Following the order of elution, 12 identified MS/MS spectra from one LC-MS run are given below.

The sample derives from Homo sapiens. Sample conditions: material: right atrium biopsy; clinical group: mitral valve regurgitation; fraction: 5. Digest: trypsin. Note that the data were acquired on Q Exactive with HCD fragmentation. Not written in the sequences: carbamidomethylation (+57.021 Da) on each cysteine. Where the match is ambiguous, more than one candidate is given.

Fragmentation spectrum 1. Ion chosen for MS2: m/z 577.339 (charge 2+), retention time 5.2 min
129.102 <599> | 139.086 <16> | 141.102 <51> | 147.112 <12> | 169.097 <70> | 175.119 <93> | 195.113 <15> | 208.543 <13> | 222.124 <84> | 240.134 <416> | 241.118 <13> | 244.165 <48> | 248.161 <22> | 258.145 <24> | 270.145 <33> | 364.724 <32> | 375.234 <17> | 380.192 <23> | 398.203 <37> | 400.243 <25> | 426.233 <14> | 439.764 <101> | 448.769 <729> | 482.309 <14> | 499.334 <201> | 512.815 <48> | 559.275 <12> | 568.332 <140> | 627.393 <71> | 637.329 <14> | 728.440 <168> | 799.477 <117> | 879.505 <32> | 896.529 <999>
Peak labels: 175.12 -> y1 +R | 499.33 -> y4 +PVK | 627.39 -> y5 +Q | 728.44 -> y6 +T | 364.72 -> y6²⁺ | 799.48 -> y7 +A | 400.24 -> y7²⁺ | 896.53 -> y8 +P | 448.77 -> y8²⁺ | 512.82 -> y9²⁺ +K | 258.15 -> b2 +EK | 426.23 -> b4 +PA | 482.31 -> y4-NH3 | 879.51 -> y8-NH3 | 439.76 -> y8-H2O²⁺ | 240.13 -> b2-H2O | 241.12 -> b2-NH3 | 637.33 -> b6-H2O | 568.33 -> precursor-H2O²⁺ | 141.10 -> internal PA-CO | 169.10 -> internal PA | 270.15 -> internal PAT | 398.20 -> internal PATQ
Potential peptides:
#1 EKPATQPVKR: 99%
Bonds covered: 7 of 9
Order taken from the database: P7-K9

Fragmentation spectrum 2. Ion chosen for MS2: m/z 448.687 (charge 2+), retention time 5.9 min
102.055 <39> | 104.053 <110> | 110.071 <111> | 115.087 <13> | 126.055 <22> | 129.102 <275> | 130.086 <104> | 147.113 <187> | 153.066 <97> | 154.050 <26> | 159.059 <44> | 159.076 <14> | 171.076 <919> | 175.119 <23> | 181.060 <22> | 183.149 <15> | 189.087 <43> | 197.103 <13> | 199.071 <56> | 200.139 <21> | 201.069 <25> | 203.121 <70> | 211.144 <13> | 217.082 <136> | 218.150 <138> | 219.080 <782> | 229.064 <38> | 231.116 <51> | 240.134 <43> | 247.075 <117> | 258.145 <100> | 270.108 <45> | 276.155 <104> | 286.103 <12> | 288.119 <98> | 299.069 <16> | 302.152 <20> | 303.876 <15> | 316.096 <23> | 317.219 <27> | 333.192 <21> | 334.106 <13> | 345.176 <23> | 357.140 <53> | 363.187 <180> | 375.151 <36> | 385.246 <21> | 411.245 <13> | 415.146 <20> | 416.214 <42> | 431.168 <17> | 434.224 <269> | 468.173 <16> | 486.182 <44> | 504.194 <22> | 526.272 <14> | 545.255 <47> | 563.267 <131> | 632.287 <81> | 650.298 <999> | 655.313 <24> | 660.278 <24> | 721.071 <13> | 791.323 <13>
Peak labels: 147.11 -> y1 +K | 276.16 -> y2 +E | 363.19 -> y3 +S | 434.22 -> y4 +A | 563.27 -> y5 +E | 650.30 -> y6 +S | 247.08 -> b2 +DM | 334.11 -> b3 +S | 129.10 -> y1-H2O | 130.09 -> y1-NH3 | 258.15 -> y2-H2O | 345.18 -> y3-H2O | 416.21 -> y4-H2O | 545.26 -> y5-H2O | 632.29 -> y6-H2O | 229.06 -> b2-H2O | 316.10 -> b3-H2O | 219.08 -> a2 | 159.08 -> internal AS | 189.09 -> internal SE-CO | 199.07 -> internal SE-H2O | 217.08 -> internal SE | 270.11 -> internal SEA-H2O | 288.12 -> internal SEA | 375.15 -> internal SEAS | 102.06 -> E immonium | 104.05 -> M immonium
Potential peptides:
#1 DMSEASEK: 99%
Bonds covered: 6 of 7
Order taken from the database: D1-M2

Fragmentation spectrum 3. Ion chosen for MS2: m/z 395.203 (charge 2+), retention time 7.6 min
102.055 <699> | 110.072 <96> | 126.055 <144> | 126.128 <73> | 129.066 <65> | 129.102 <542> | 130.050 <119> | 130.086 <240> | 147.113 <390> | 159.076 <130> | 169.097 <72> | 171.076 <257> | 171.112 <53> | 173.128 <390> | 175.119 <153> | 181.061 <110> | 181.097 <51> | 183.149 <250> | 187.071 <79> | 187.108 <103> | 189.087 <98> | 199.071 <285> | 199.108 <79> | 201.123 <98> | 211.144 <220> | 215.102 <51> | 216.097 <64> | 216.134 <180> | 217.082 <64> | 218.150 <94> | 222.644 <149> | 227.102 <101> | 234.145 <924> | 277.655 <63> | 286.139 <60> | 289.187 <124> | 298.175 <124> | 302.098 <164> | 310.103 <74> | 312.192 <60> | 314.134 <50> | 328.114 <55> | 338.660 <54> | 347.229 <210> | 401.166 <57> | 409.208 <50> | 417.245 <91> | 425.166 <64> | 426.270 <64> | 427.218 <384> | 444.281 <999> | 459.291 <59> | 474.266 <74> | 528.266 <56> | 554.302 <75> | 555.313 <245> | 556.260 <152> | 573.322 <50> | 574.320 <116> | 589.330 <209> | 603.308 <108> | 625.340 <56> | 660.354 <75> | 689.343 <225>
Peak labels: 147.11 -> y1 +K | 234.15 -> y2 +S | 347.23 -> y3 +L | 444.28 -> y4 +P | 222.64 -> y4²⁺ | 573.32 -> y5 +E | 660.35 -> y6 +S | 217.08 -> b2 +ES | 556.26 -> b5 +EPL | 129.10 -> y1-H2O | 130.09 -> y1-NH3 | 216.13 -> y2-H2O | 426.27 -> y4-H2O | 555.31 -> y5-H2O | 199.07 -> b2-H2O | 328.11 -> b3-H2O | 425.17 -> b4-H2O | 102.06 -> a1 | 189.09 -> a2 | 528.27 -> a5 | 173.13 -> internal LS-CO | 183.15 -> internal PL-CO | 199.11 -> internal EP-CO | 201.12 -> internal LS | 211.14 -> internal PL | 227.10 -> internal EP | 298.18 -> internal PLS | 314.13 -> internal SEP | 427.22 -> internal SEPL
Potential peptides:
#1 ESEPLSK: 99%
Bonds covered: 6 of 6
Order taken from the database: none

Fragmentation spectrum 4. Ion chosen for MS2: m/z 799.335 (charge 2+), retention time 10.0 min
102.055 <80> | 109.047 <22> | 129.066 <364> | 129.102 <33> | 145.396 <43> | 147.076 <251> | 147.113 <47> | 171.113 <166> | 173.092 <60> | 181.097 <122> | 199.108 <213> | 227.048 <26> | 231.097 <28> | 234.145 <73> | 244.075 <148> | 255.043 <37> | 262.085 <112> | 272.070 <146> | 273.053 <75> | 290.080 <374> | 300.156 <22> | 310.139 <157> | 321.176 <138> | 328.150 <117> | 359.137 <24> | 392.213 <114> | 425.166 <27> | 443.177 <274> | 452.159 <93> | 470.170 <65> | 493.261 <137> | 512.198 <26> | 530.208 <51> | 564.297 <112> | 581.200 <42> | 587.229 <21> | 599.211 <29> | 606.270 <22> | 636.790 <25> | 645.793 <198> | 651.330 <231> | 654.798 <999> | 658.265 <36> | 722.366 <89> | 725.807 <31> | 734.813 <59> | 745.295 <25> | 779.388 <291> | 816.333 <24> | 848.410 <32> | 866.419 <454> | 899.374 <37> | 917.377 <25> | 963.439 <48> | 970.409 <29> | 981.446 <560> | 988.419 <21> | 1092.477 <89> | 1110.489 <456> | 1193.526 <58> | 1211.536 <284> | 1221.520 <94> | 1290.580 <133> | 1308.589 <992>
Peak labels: 147.11 -> y1 +K | 234.15 -> y2 +S | 321.18 -> y3 +S | 392.21 -> y4 +A | 493.26 -> y5 +T | 564.30 -> y6 +A | 651.33 -> y7 +S | 722.37 -> y8 +A | 779.39 -> y9 +G | 866.42 -> y10 +S | 981.45 -> y11 +D | 1110.49 -> y12 +E | 1211.54 -> y13 +T | 606.27 -> y13²⁺ | 1308.59 -> y14 +P | 654.80 -> y14²⁺ | 734.81 -> y15²⁺ +C | 290.08 -> b2 +EC | 129.10 -> y1-H2O | 848.41 -> y10-H2O | 963.44 -> y11-H2O | 1092.48 -> y12-H2O | 1193.53 -> y13-H2O | 1290.58 -> y14-H2O | 645.79 -> y14-H2O²⁺ | 725.81 -> y15-H2O²⁺ | 272.07 -> b2-H2O | 470.17 -> b4-H2O | 599.21 -> b5-H2O | 102.06 -> a1 | 262.09 -> a2 | 359.14 -> a3 | 129.07 -> internal GA | 171.11 -> internal PT-CO | 173.09 -> internal AT | 181.10 -> internal PT-H2O | 199.11 -> internal PT | 231.10 -> internal TE | 310.14 -> internal PTE-H2O | 328.15 -> internal PTE | 443.18 -> internal PTED | 530.21 -> internal PTEDS | 587.23 -> internal PTEDSG
Potential peptides:
#1 ECPTEDSGASATASSK: 99%
Bonds covered: 15 of 15
Order taken from the database: none

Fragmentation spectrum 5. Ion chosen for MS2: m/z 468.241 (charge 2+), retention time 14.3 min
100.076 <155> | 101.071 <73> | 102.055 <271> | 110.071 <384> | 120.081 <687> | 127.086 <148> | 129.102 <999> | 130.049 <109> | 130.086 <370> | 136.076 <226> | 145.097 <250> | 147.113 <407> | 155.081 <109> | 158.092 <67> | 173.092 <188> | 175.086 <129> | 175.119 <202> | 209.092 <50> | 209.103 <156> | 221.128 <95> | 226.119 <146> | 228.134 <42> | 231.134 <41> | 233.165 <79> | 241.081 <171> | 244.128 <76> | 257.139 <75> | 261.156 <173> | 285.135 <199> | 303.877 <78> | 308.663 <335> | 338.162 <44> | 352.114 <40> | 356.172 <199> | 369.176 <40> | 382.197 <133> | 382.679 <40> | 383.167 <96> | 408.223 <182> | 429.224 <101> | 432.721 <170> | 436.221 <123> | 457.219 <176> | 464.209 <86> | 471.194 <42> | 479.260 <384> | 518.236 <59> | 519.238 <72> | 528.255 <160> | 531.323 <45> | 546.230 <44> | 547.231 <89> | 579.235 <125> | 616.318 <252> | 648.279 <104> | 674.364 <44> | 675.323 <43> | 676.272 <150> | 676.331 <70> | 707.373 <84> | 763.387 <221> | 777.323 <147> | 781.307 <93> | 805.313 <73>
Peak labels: 147.11 -> y1 +K | 261.16 -> y2 +N | 408.22 -> y3 +F | 479.26 -> y4 +A | 616.32 -> y5 +H | 308.66 -> y5²⁺ | 763.39 -> y6 +F | 382.20 -> y6²⁺ | 432.72 -> y7²⁺ +T | 173.09 -> b2 +AT | 457.22 -> b4 +FH | 528.26 -> b5 +A | 675.32 -> b6 +F | 338.16 -> b6²⁺ | 129.10 -> y1-H2O | 130.09 -> y1-NH3 | 244.13 -> y2-NH3 | 155.08 -> b2-H2O | 145.10 -> a2 | 429.22 -> a4 | 209.10 -> internal HA | 257.14 -> internal FH-CO | 285.14 -> internal FH | 356.17 -> internal FHA | 110.07 -> H immonium | 120.08 -> F immonium
Potential peptides:
#1 ATFHAFNK: 99%
Bonds covered: 7 of 7
Order taken from the database: none

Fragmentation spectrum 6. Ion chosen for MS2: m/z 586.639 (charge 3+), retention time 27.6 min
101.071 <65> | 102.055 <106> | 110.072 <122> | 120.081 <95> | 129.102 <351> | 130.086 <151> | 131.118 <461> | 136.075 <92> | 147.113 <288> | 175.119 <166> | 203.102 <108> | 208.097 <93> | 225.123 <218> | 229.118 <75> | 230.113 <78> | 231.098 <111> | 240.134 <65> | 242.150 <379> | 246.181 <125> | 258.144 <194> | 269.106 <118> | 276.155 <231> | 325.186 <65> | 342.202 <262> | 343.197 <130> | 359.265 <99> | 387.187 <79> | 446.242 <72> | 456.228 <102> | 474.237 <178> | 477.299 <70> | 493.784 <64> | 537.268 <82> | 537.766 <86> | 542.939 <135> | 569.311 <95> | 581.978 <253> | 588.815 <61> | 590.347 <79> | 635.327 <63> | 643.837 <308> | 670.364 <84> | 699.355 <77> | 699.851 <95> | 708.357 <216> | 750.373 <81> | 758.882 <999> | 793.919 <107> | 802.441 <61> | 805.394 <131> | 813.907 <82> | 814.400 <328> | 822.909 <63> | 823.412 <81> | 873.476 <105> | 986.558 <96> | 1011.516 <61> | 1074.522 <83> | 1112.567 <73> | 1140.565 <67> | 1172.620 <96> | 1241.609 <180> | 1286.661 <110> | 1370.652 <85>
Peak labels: 147.11 -> y1 +K | 276.16 -> y2 +E | 203.10 -> y3²⁺ +E | 802.44 -> y6 +RQL | 873.48 -> y7 +A | 986.56 -> y8 +L | 493.78 -> y8²⁺ | 1172.62 -> y10 +GE | 1286.66 -> y11 +N | 643.84 -> y11²⁺ | 708.36 -> y12²⁺ +E | 758.88 -> y13²⁺ +T | 822.91 -> y14²⁺ +Q | 242.15 -> b2 +LQ | 343.20 -> b3 +T | 1112.57 -> b10 | 129.10 -> y1-H2O | 130.09 -> y1-NH3 | 258.14 -> y2-H2O | 387.19 -> y3-H2O | 635.33 -> y11-NH3²⁺ | 699.36 -> y12-H2O²⁺ | 699.85 -> y12-NH3²⁺ | 750.37 -> y13-NH3²⁺ | 813.91 -> y14-H2O²⁺ | 814.40 -> y14-NH3²⁺ | 225.12 -> b2-NH3 | 325.19 -> b3-H2O | 230.11 -> internal QT | 231.10 -> internal TE | 101.07 -> Q immonium | 102.06 -> E immonium | 823.41 -> y14²⁺ 13C
Potential peptides:
#1 LQTENGELARQLEEK: 99%
Bonds covered: 12 of 14
Order taken from the database: G6-E7, Q11-L12

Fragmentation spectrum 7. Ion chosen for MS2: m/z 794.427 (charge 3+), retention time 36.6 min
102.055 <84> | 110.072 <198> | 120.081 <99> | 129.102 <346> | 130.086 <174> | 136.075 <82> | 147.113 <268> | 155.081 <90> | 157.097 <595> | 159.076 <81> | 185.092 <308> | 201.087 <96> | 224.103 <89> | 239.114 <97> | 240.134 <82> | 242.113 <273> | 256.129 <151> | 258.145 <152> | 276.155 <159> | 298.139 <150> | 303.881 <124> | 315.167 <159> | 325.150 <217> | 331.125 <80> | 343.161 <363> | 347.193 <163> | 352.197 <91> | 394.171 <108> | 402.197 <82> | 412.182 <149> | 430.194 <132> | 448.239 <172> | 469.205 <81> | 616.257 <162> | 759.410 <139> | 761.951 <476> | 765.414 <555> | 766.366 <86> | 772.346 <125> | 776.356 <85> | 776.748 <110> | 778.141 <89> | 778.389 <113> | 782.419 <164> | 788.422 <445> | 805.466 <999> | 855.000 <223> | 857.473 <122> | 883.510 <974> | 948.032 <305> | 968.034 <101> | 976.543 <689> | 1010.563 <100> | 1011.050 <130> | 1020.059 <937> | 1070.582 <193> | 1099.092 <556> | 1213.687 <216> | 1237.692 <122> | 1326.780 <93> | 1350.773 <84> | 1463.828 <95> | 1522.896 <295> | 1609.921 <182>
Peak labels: 147.11 -> y1 +K | 276.16 -> y2 +E | 347.19 -> y3 +A | 448.24 -> y4 +T | 857.47 -> y8 | 1213.69 -> y11 +TVR | 1326.78 -> y12 +I | 1522.90 -> y14 +PV | 761.95 -> y14²⁺ | 1609.92 -> y15 +S | 805.47 -> y15²⁺ | 855.00 -> y16²⁺ +V | 883.51 -> y17²⁺ +G | 948.03 -> y18²⁺ +E | 976.54 -> y19²⁺ +G | 1020.06 -> y20²⁺ +S | 1070.58 -> y21²⁺ +T | 1099.09 -> y22²⁺ +G | 765.41 -> y23³⁺ +P | 185.09 -> b2 +SP | 242.11 -> b3 +G | 343.16 -> b4 +T | 430.19 -> b5 +S | 616.26 -> b7 +GE | 772.35 -> b9 +GV | 129.10 -> y1-H2O | 130.09 -> y1-NH3 | 258.15 -> y2-H2O | 968.03 -> y19-NH3²⁺ | 1011.05 -> y20-H2O²⁺ | 224.10 -> b3-H2O | 325.15 -> b4-H2O | 412.18 -> b5-H2O | 469.21 -> b6-H2O | 157.10 -> a2 | 315.17 -> a4 | 402.20 -> a5 | 788.42 -> precursor-H2O³⁺ | 155.08 -> internal PG | 159.08 -> internal GT | 201.09 -> internal AE | 256.13 -> internal PGT | 331.13 -> internal SGEG | 102.06 -> E immonium
Potential peptides:
#1 SPGTSGEGVSPVITVRPVNVTAEK: 99%
Bonds covered: 17 of 23
Order taken from the database: P11-V12, T14-R16, P17-V20

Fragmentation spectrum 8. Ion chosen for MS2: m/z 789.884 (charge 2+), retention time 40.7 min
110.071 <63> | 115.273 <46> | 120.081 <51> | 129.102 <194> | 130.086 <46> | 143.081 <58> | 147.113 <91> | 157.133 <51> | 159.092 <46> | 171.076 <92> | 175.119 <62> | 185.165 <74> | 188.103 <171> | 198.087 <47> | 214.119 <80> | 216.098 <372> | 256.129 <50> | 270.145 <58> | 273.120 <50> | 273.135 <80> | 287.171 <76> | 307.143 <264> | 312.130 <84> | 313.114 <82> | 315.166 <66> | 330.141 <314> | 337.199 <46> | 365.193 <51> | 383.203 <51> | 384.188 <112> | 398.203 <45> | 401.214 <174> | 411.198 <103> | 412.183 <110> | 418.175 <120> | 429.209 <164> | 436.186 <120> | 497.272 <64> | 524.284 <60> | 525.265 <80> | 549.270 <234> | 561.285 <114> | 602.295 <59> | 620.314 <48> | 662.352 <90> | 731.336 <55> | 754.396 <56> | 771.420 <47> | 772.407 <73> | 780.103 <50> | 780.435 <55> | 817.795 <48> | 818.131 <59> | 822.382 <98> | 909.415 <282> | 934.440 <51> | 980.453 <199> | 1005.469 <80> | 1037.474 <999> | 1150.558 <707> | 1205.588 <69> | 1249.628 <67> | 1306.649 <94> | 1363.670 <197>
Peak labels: 147.11 -> y1 +K | 307.14 -> y2 +C | 436.19 -> y3 +E | 549.27 -> y4 +L | 662.35 -> y5 +I | 822.38 -> y6 +C | 909.42 -> y7 +S | 980.45 -> y8 +A | 1037.47 -> y9 +G | 1150.56 -> y10 +L | 1249.63 -> y11 +V | 1306.65 -> y12 +G | 1363.67 -> y13 +G | 216.10 -> b2 +NT | 273.12 -> b3 +G | 330.14 -> b4 +G | 429.21 -> b5 +V | 129.10 -> y1-H2O | 130.09 -> y1-NH3 | 418.18 -> y3-H2O | 198.09 -> b2-H2O | 312.13 -> b4-H2O | 313.11 -> b4-NH3 | 411.20 -> b5-H2O | 412.18 -> b5-NH3 | 524.28 -> b6-H2O | 525.27 -> b6-NH3 | 188.10 -> a2 | 401.21 -> a5 | 214.12 -> internal GGV | 315.17 -> internal TGGV
Potential peptides:
#1 NTGGVLGASCILECK: 99%
Bonds covered: 13 of 14
Order taken from the database: N1-T2

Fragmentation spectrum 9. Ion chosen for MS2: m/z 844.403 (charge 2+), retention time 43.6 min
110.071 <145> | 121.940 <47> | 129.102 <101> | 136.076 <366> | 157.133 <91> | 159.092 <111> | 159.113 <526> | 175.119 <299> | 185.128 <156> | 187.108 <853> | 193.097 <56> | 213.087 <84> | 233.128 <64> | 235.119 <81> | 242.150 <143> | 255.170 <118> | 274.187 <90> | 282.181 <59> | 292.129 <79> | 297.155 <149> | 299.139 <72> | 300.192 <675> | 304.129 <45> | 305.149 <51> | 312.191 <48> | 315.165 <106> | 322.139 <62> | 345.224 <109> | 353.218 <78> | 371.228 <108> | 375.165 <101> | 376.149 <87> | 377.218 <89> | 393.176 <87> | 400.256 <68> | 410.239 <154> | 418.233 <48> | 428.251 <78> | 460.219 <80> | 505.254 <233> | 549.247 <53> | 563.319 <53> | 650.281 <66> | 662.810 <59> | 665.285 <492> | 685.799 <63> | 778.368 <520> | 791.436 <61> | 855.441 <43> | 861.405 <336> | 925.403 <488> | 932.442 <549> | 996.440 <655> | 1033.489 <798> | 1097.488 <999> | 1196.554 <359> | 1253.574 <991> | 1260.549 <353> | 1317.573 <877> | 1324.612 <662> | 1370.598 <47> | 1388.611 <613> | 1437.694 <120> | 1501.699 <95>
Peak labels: 175.12 -> y1 +R | 274.19 -> y2 +V | 345.22 -> y3 +A | 505.25 -> y4 +C | 665.29 -> y5 +C | 778.37 -> y6 +L | 925.40 -> y7 +M(+15.99) | 996.44 -> y8 +A | 1097.49 -> y9 +T | 549.25 -> y9²⁺ | 1260.55 -> y10 +Y | 1317.57 -> y11 +G | 1388.61 -> y12 +A | 1501.70 -> y13 +I | 187.11 -> b2 +SV | 300.19 -> b3 +I | 371.23 -> b4 +A | 428.25 -> b5 +G | 861.41 -> y7-CH4SO | 932.44 -> y8-CH4SO | 1033.49 -> y9-CH4SO | 1196.55 -> y10-CH4SO | 1253.57 -> y11-CH4SO | 650.28 -> y11-H2O²⁺ | 1324.61 -> y12-CH4SO | 1370.60 -> y12-H2O | 685.80 -> y12-H2O²⁺ | 1437.69 -> y13-CH4SO | 282.18 -> b3-H2O | 353.22 -> b4-H2O | 410.24 -> b5-H2O | 159.11 -> a2 | 400.26 -> a5 | 157.13 -> internal IA-CO | 185.13 -> internal IA | 242.15 -> internal IAG | 292.13 -> internal AGY | 304.13 -> internal GYT-H2O | 322.14 -> internal GYT | 393.18 -> internal AGYT | 136.08 -> Y immonium
Potential peptides:
#1 SVIAGYTAM(+15.99)LCCAVR: 99%
Bonds covered: 13 of 14
Order taken from the database: S1-V2

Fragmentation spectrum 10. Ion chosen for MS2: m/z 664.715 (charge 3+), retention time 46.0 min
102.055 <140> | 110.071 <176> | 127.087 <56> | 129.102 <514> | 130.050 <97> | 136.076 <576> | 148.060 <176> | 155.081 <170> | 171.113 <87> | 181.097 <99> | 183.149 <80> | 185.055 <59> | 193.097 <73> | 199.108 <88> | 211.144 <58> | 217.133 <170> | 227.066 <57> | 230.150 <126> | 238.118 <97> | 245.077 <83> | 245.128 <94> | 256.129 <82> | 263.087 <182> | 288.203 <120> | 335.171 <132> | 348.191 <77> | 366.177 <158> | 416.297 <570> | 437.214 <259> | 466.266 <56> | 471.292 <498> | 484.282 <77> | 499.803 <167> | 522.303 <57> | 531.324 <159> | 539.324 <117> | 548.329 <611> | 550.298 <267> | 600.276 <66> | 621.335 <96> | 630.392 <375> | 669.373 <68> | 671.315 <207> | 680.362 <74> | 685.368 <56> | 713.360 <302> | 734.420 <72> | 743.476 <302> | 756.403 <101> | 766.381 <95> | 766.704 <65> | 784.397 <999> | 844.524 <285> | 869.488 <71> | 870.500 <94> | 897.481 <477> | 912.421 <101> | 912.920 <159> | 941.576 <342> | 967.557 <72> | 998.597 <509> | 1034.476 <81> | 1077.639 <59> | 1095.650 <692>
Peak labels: 416.30 -> y3 +LRK | 531.32 -> y4 +D | 630.39 -> y5 +V | 743.48 -> y6 +I | 844.52 -> y7 +T | 941.58 -> y8 +P | 471.29 -> y8²⁺ | 998.60 -> y9 +G | 499.80 -> y9²⁺ | 1095.65 -> y10 +P | 548.33 -> y10²⁺ | 366.18 -> b3 +LDH | 437.21 -> b4 +A | 550.30 -> b5 +L | 713.36 -> b6 +Y | 784.40 -> b7 +A | 897.48 -> b8 +L | 129.10 -> y1-H2O | 1077.64 -> y10-H2O | 539.32 -> y10-H2O²⁺ | 766.38 -> b7-H2O | 522.30 -> a5 | 685.37 -> a6 | 756.40 -> a7 | 869.49 -> a8 | 127.09 -> internal PG-CO | 155.08 -> internal PG | 171.11 -> internal PT-CO | 181.10 -> internal PT-H2O | 183.15 -> internal LP-CO | 199.11 -> internal PT | 211.14 -> internal LP | 238.12 -> internal GPT-H2O | 256.13 -> internal GPT | 348.19 -> internal ALY | 466.27 -> internal PGPTI | 110.07 -> H immonium | 136.08 -> Y immonium
Potential peptides:
#1 LDHALYALPGPTIVDLRK: 99%
Bonds covered: 13 of 17
Order taken from the database: L1-H3, L16-K18

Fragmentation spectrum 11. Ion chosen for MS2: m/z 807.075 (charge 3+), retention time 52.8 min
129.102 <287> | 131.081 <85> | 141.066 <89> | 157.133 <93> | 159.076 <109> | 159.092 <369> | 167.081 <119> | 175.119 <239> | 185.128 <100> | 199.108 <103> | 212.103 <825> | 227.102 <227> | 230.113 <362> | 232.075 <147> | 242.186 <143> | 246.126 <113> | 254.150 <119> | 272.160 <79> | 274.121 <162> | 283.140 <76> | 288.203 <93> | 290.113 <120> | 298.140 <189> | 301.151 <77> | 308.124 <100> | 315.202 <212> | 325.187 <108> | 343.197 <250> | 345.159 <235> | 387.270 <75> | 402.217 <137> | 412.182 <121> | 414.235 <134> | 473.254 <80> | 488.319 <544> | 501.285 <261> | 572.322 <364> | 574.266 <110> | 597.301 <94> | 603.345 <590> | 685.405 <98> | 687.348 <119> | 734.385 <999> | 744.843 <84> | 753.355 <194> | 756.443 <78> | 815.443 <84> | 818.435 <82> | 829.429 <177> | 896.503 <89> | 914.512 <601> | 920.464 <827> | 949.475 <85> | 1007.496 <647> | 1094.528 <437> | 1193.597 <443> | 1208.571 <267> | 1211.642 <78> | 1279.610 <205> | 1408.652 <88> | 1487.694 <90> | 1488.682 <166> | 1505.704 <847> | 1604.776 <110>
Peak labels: 175.12 -> y1 +R | 288.20 -> y2 +I | 387.27 -> y3 +V | 488.32 -> y4 +T | 603.35 -> y5 +D | 734.39 -> y6 +M | 920.46 -> y7 +W | 1007.50 -> y8 +S | 1094.53 -> y9 +S | 1208.57 -> y10 +N | 1279.61 -> y11 +A | 1408.65 -> y12 +E | 1505.70 -> y13 +P | 753.36 -> y13²⁺ | 1604.78 -> y14 +V | 159.08 -> b2 +AS | 230.11 -> b3 +A | 343.20 -> b4 +L | 414.24 -> b5 +A | 574.27 -> b6 +C | 687.35 -> b7 +L | 815.44 -> b8 +K | 914.51 -> b9 +V | 1211.64 -> b12 +PEA | 1487.69 -> y13-H2O | 1488.68 -> y13-NH3 | 744.84 -> y13-NH3²⁺ | 141.07 -> b2-H2O | 212.10 -> b3-H2O | 325.19 -> b4-H2O | 896.50 -> b9-H2O | 131.08 -> a2 | 315.20 -> a4 | 157.13 -> internal AL-CO | 185.13 -> internal AL | 199.11 -> internal PE-CO | 227.10 -> internal PE | 232.08 -> internal AC | 242.19 -> internal LK | 246.13 -> internal CL-CO | 254.15 -> internal SAL-H2O | 272.16 -> internal SAL | 274.12 -> internal CL | 298.14 -> internal PEA | 345.16 -> internal LAC | 402.22 -> internal CLK | 412.18 -> internal PEAN | 473.25 -> internal ACLK | 501.29 -> internal CLKV | 159.09 -> W immonium
Potential peptides:
#1 ASALACLKVPEANSSWMDTVIR: 99%
Bonds covered: 20 of 21
Order taken from the database: A1-S2

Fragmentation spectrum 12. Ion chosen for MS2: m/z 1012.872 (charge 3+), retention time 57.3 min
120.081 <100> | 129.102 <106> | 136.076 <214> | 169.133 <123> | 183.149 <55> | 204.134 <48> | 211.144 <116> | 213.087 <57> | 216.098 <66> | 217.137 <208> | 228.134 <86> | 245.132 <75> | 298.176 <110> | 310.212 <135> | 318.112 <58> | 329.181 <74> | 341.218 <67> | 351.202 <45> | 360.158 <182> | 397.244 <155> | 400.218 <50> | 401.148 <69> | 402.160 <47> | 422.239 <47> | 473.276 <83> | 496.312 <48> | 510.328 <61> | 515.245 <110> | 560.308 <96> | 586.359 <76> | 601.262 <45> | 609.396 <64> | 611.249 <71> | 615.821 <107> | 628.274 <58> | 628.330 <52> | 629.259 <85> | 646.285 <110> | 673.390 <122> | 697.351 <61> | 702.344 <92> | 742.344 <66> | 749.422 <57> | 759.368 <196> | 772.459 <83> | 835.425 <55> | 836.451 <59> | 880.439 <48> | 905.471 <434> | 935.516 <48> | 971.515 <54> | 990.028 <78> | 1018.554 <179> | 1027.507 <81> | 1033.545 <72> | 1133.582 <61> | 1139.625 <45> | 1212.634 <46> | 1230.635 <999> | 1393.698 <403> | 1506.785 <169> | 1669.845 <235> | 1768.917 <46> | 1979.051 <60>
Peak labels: 204.13 -> y2 +GK | 351.20 -> y3 +F | 422.24 -> y4 +A | 905.47 -> y8 | 1018.55 -> y9 +I | 1133.58 -> y10 +D | 1230.64 -> y11 +P | 615.82 -> y11²⁺ | 1393.70 -> y12 +Y | 697.35 -> y12²⁺ | 1506.79 -> y13 +L | 1669.85 -> y14 +Y | 835.43 -> y14²⁺ | 1768.92 -> y15 +V | 1979.05 -> y17 +PL | 990.03 -> y17²⁺ | 1033.55 -> y18²⁺ +S | 1139.63 -> y20²⁺ +LV | 245.13 -> b2 +IM | 360.16 -> b3 +D | 646.29 -> b6 +ATN | 759.37 -> b7 +I | 971.52 -> b9 +LV | 129.10 -> y1-H2O | 1212.63 -> y11-H2O | 628.27 -> b6-H2O | 629.26 -> b6-NH3 | 742.34 -> b7-NH3 | 217.14 -> a2 | 183.15 -> internal PL-CO | 211.14 -> internal PL | 213.09 -> internal PD | 216.10 -> internal TN | 228.13 -> internal NI | 298.18 -> internal SPL | 310.21 -> internal PLV | 318.11 -> internal MDA | 329.18 -> internal TNI | 341.22 -> internal NIL | 397.24 -> internal LVSP | 400.22 -> internal ATNI | 402.16 -> internal DATN | 473.28 -> internal PLVY | 586.36 -> internal PLVYL | 702.34 -> internal PKEEAF | 749.42 -> internal PLVYLY | 120.08 -> F immonium | 136.08 -> Y immonium
Potential peptides:
#1 IMDATNILVSPLVYLYPDIPKEEAFGK: 99%
Bonds covered: 17 of 26
Order taken from the database: I1-M2, A4-N6, L8-V9, P11-L12, P20-E23, G26-K27